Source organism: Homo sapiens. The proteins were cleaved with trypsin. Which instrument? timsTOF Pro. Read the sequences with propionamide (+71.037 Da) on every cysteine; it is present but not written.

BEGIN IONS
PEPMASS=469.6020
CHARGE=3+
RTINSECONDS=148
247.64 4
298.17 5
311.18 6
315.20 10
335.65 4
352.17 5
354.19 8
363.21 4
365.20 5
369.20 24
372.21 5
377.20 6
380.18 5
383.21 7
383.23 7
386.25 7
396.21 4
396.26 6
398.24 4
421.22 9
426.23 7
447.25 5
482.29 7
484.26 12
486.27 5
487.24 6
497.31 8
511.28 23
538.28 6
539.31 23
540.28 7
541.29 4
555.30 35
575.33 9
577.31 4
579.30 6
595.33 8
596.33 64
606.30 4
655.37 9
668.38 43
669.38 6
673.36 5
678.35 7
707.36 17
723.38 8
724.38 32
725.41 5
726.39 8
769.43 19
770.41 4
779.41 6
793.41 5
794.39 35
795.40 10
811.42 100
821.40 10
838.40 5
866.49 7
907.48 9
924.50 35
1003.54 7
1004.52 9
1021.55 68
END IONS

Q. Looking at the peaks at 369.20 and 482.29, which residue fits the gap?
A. The difference is 113.09, which corresponds to leucine or isoleucine (L/I), residue mass 113.08.

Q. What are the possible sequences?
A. VTGKPISQGGIHGR - 99%

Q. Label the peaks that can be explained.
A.
- y3-NH3, 352.17
- y7-NH3++, 354.19
- internal-GGIH, 365.20
- y3, 369.20
- b4, 386.25
- internal-GKPI, 396.26
- b9-NH3++, 426.23
- y4, 482.29
- y10++, 511.28
- y5, 539.31
- y11++, 575.33
- y6-NH3, 579.30
- y12-NH3++, 595.33
- y6, 596.33
- y7-NH3, 707.36
- y7, 724.38
- y8-H2O, 793.41
- y8-NH3, 794.39
- y8, 811.42
- y9-NH3, 907.48
- y9, 924.50
- y10-H2O, 1003.54
- y10-NH3, 1004.52
- y10, 1021.55

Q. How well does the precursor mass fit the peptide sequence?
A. The expected m/z is 469.6003, making the error +3.7 ppm.

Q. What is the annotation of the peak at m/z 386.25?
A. m/z 386.25 is identified as b4, representing the first 4 residues (VTGK), charge 1+.